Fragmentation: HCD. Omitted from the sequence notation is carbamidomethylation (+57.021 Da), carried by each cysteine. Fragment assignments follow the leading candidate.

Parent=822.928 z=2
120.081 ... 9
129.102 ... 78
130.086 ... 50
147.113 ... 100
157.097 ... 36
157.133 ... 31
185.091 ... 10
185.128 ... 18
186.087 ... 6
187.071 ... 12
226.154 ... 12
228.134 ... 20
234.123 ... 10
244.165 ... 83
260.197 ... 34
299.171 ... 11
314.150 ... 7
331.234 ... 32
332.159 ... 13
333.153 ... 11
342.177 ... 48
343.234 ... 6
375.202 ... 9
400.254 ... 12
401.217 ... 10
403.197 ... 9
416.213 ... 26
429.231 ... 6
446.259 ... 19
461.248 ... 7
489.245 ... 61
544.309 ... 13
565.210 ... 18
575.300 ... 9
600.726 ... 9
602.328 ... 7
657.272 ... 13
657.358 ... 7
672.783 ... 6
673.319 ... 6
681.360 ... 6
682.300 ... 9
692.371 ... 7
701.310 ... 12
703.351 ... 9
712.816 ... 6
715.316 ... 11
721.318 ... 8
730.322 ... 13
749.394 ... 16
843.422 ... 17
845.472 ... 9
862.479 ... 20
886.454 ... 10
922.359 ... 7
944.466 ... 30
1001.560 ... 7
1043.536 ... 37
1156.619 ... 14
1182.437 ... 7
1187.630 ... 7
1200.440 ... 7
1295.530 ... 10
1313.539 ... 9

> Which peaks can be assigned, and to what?
  120.081 imm F
  129.102 a1
  130.086 y1-NH3
  147.113 y1
  157.097 b1
  186.087 int(AN)
  187.071 int(GE)
  226.154 y2-H2O
  228.134 b2
  244.165 y2
  333.153 int(ANF)
  342.177 b3
  343.234 y3
  375.202 int(NFI)
  400.254 y4
  461.248 a4
  489.245 b4
  602.328 b5
  657.358 y6
  843.422 y8
  944.466 y9
  1043.536 y10
  1156.619 y11

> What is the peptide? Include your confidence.
[Carbamyl]-LANFIVTGEEQGVPK [0.99]

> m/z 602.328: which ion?
m/z 602.328 is b5: the first 5 residues (LANFI), charge 1+.

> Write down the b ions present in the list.
b1, b2, b3, b4 and b5.